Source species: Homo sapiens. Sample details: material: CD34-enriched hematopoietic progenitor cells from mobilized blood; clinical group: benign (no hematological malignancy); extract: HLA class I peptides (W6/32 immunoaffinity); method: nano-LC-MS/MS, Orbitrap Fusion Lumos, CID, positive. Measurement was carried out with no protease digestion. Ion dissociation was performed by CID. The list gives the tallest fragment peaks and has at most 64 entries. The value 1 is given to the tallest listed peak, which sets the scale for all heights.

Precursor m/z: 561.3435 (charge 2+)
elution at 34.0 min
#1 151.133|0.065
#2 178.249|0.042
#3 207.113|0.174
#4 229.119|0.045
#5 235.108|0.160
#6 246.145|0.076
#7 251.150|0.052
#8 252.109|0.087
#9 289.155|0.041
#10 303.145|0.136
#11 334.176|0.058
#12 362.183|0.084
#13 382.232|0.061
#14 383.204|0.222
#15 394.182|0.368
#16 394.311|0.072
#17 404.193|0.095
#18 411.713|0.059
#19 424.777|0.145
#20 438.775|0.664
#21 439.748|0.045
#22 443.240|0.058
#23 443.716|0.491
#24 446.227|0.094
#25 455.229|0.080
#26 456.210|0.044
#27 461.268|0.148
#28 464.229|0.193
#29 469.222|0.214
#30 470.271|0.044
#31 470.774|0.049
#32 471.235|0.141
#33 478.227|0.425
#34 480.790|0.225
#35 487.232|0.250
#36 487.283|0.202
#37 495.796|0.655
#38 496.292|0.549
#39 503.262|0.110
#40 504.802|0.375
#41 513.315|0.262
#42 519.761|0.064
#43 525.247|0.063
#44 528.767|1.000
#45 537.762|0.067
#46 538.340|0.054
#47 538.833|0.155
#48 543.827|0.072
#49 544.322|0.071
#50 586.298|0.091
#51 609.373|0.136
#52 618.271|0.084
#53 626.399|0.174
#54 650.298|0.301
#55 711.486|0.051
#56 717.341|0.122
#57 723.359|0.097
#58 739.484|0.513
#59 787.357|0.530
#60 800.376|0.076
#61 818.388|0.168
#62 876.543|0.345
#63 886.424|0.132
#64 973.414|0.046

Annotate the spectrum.
  246.145 y2 +NL
  383.204 y3 +H
  496.292 y4 +I
  609.373 y5 +I
  513.315 b4
  626.399 b5 +I
  739.484 b6 +I
  876.543 b7 +H
  438.775 b7^2
  495.796 b8^2 +N
  229.119 y2-17
  487.283 b8-17^2
  711.486 a6

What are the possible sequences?
KRIDIIHNL (probable, 90%); IRSVVALHNL (outside chance, 5%)
More than one peptide fits the precursor and some of the fragments.
Likely interfering peptide: AYVHM[Oxidation]VTHF, charge 2, m/z 560.77; its peaks: b2 235.108, y2 303.145, b3 334.176, y3 404.193, b4 471.235, y4 503.262, b5 618.271, y5 650.298, b6 717.341, y6 787.357, b7 818.388, y7 886.424